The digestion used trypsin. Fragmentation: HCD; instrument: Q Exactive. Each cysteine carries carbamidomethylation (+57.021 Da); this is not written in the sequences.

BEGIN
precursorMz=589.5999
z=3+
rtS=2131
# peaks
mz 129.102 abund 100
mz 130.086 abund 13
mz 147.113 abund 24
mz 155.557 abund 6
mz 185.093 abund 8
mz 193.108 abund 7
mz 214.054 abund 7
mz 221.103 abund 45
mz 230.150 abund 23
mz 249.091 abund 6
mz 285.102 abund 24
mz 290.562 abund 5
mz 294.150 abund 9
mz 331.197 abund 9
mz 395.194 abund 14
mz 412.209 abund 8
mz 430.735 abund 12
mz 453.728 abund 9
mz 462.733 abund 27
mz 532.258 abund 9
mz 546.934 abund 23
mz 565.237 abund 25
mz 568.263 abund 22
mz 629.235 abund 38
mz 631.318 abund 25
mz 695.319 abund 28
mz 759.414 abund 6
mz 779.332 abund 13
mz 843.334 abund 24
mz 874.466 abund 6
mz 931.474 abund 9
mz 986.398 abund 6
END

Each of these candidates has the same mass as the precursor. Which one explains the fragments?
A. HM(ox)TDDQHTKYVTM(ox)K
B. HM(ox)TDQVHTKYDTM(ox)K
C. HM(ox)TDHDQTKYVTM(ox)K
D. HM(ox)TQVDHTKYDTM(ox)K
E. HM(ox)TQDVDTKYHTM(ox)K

Candidate E.

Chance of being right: 99%
Ion assignments: y1 = 147.11, y2 = 294.15, y3 = 395.19, y4 = 532.26, y5 = 695.32, y6++ = 412.21, y7++ = 462.73, b2 = 285.10, b5 = 629.24, b7 = 843.33, y1-H2O = 129.10, y1-NH3 = 130.09, y2-CH4SO = 230.15, y3-CH4SO = 331.20, y5-CH4SO = 631.32, y6-CH4SO = 759.41, y7-CH4SO++ = 430.74, y7-H2O++ = 453.73, b2-CH4SO = 221.10, b4-NH3++ = 249.09, b5-CH4SO = 565.24, b7-CH4SO = 779.33, precursor-CH4SO+++ = 568.26